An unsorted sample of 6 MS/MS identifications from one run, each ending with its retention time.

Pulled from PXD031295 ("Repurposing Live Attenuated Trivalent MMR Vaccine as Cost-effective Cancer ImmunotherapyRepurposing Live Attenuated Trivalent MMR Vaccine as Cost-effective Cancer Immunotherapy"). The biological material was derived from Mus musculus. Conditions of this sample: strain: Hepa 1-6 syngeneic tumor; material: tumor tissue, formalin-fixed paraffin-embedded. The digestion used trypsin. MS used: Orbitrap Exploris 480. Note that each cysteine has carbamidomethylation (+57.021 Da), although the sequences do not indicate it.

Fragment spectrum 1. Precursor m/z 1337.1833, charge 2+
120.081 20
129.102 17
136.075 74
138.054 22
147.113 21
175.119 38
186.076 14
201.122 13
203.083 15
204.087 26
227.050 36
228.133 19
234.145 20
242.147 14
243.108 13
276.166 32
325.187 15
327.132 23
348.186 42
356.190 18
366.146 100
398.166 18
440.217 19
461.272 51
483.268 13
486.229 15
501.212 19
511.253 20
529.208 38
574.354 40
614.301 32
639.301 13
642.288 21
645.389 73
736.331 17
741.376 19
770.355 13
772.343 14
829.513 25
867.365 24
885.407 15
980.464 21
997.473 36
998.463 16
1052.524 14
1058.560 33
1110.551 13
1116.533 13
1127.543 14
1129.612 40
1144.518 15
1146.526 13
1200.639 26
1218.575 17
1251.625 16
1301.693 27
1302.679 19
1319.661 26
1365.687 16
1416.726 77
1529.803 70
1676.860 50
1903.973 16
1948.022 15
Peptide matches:
1. MAYYLQNLFLDTAANDAIALLNSK | near certain, 99%
Peak annotations:
366.146 → b3
1416.726 → y14
136.075 → imm(Y)
645.389 → y6
1529.803 → y15
461.272 → y4
1676.860 → y16
348.186 → y3
1129.612 → y11
574.354 → y5
529.208 → b4
997.473 → b8
1058.560 → y10
614.301 → a5
1301.693 → y13
1200.639 → y12
829.513 → y8
867.365 → b7-NH3
327.132 → YY internal
147.113 → y1
642.288 → b5
980.464 → b8-NH3
511.253 → AYYL internal
234.145 → y2
120.081 → imm(F)
440.217 → YYL internal
228.133 → NL internal
501.212 → a4
398.166 → AYY internal
356.190 → LQN internal
129.102 → y1-H2O
1903.973 → y18
203.083 → b2
242.147 → LQ internal
770.355 → b6
243.108 → QN internal
tR = 50.5 min

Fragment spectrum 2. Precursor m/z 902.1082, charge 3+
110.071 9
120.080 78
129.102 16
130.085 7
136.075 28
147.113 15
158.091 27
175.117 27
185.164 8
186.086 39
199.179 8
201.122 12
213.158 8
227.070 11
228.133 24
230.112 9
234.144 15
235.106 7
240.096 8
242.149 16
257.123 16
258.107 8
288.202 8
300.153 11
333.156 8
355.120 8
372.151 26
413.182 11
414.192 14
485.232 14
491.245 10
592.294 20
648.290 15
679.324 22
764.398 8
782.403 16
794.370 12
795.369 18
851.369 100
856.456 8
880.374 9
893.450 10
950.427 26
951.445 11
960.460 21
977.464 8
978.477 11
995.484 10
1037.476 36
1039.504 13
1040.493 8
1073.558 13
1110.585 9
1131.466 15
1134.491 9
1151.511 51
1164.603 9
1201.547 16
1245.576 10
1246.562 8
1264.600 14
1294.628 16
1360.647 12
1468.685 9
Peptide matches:
1. NAADLYFSLLQGFINSVGDSTQESK | near certain, 99%
Peak annotations:
851.369 → y8
120.080 → imm(F)
1151.511 → y11
186.086 → b2
1037.476 → y10
136.075 → imm(Y)
158.091 → a2
372.151 → b4
950.427 → y9
228.133 → IN internal
679.324 → y6
592.294 → y5
795.369 → b7
242.149 → LQ internal
129.102 → y1-H2O
257.123 → b3
648.290 → b6
147.113 → y1
234.144 → y2
485.232 → b5
1264.600 → y12
201.122 → SL internal
300.153 → ADL internal
995.484 → b9
491.245 → y4
230.112 → TQ internal
1468.685 → y14
1134.491 → y11-NH3
977.464 → b9-H2O
333.156 → QGF internal
258.107 → QE internal
240.096 → b3-NH3
355.120 → b4-NH3
130.085 → y1-NH3
235.106 → FS internal
tR = 50.7 min

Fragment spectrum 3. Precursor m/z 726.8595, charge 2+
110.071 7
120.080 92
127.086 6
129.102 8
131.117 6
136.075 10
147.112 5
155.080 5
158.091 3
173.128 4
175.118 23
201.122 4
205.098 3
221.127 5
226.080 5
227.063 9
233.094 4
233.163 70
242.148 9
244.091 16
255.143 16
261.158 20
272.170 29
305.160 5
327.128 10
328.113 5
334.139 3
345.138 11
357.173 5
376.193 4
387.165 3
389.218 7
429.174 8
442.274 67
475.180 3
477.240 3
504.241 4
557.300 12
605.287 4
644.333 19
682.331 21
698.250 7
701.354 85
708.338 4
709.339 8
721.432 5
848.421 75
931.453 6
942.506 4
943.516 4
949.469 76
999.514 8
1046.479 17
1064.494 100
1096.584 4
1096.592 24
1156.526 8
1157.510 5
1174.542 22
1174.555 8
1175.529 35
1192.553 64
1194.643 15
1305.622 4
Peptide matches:
1. FLQDTFGSDGLPR | near certain, 99%
Peak annotations:
1064.494 → y10
120.080 → imm(F)
701.354 → y7
949.469 → y9
848.421 → y8
233.163 → a2
442.274 → y4
1192.553 → y11
1175.529 → y11-NH3
272.170 → y2
175.118 → y1
1174.542 → y11-H2O
261.158 → b2
644.333 → y6
1046.479 → y10-H2O
244.091 → QD internal
255.143 → y2-NH3
557.300 → y5
345.138 → QDT internal
327.128 → QDT-H2O internal
242.148 → LQ internal
389.218 → b3
931.453 → y9-H2O
357.173 → LQD internal
605.287 → b5
504.241 → b4
205.098 → FG internal
158.091 → y1-NH3
tR = 34.4 min

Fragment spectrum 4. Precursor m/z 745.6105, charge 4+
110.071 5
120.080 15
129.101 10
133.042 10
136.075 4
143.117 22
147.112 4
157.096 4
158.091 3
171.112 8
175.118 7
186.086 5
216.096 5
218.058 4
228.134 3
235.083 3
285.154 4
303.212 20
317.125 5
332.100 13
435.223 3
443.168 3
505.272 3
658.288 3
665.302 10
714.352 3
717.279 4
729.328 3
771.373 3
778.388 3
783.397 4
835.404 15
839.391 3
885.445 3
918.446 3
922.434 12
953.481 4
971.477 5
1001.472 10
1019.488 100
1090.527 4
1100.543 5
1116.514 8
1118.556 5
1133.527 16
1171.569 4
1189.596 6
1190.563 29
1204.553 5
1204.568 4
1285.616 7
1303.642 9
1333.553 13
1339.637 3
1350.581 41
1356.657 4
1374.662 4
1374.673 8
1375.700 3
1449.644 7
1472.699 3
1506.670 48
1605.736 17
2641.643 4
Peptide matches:
1. GLNTFLHTSFANAVGVCGNPSGLCSDKR | near certain, 99%
Peak annotations:
1019.488 → y9
1506.670 → y14
1350.581 → y12
143.117 → a2
303.212 → y2
1605.736 → y15
1133.527 → y10
835.404 → y7
120.080 → imm(F)
332.100 → CGN internal
1333.553 → y12-NH3
922.434 → y8
133.042 → imm(C(cam))
665.302 → y5
1001.472 → y9-H2O
129.101 → VG-CO internal
1303.642 → b12
1374.673 → b13
1116.514 → y10-NH3
171.112 → b2
175.118 → y1
1285.616 → b12-H2O
1449.644 → y13
1189.596 → b11
186.086 → AN internal
317.125 → GVC internal
216.096 → NT internal
110.071 → imm(H)
1118.556 → b10
1100.543 → b10-H2O
1356.657 → b13-H2O
953.481 → b9-H2O
218.058 → CG internal
157.096 → VG internal
285.154 → b3
505.272 → y4
228.134 → LN internal
158.091 → y1-NH3
778.388 → y6
tR = 38.5 min

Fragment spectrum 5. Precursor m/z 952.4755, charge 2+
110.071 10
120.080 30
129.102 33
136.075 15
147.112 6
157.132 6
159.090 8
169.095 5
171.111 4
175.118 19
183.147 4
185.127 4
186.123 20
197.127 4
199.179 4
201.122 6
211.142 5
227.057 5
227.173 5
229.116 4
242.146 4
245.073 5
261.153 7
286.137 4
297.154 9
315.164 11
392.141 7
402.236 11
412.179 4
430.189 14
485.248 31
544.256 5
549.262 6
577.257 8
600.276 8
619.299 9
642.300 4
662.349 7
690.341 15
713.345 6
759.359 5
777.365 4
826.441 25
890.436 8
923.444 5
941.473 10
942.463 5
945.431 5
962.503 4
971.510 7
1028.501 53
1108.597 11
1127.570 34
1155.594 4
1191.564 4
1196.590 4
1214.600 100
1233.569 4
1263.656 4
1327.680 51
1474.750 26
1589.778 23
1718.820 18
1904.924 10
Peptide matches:
1. GKEDFLSVSDIIDYFR | near certain, 99%
Peak annotations:
1214.600 → y10
1028.501 → y8
1327.680 → y11
1127.570 → y9
485.248 → y3
120.080 → imm(F)
1474.750 → y12
826.441 → y6
1589.778 → y13
186.123 → b2
175.118 → y1
1718.820 → y14
136.075 → imm(Y)
690.341 → b6
430.189 → b4
315.164 → b3
941.473 → y7
297.154 → b3-H2O
577.257 → b5
600.276 → y4
392.141 → EDF internal
662.349 → a6
201.122 → LS internal
549.262 → a5
245.073 → ED internal
227.173 → II internal
759.359 → b7-H2O
169.095 → b2-NH3
412.179 → b4-H2O
1196.590 → y10-H2O
229.116 → DI internal
199.179 → II-CO internal
tR = 47.4 min

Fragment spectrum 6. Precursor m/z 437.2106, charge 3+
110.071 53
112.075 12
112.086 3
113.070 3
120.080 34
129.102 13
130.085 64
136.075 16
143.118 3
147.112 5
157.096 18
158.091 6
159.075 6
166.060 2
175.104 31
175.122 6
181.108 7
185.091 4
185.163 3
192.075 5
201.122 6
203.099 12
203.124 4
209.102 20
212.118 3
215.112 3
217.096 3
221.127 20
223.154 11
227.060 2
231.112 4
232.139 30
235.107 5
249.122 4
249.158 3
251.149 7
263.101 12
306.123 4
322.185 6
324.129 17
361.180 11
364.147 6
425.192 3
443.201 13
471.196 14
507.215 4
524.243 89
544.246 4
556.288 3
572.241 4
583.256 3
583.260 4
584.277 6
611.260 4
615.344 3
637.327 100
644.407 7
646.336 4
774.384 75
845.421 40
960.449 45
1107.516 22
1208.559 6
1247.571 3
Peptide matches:
1. TTFDAHIYEGR | near certain, 99%
Peak annotations:
637.327 → y5
524.243 → y4
774.384 → y6
110.071 → imm(H)
960.449 → y8
845.421 → y7
120.080 → imm(F)
175.104 → a2
232.139 → y2
1107.516 → y9
209.102 → AH internal
221.127 → TF-CO internal
324.129 → DAH internal
136.075 → imm(Y)
471.196 → FDAH internal
203.099 → b2
263.101 → FD internal
361.180 → y3
223.154 → HI-CO internal
251.149 → HI internal
181.108 → AH-CO internal
1208.559 → y10
322.185 → AHI internal
158.091 → y1-NH3
364.147 → TFD internal
235.107 → FD-CO internal
231.112 → TF-H2O internal
185.091 → b2-H2O
249.122 → TF internal
507.215 → y4-NH3
215.112 → y2-NH3
112.086 → imm(R-NH3)
tR = 19.9 min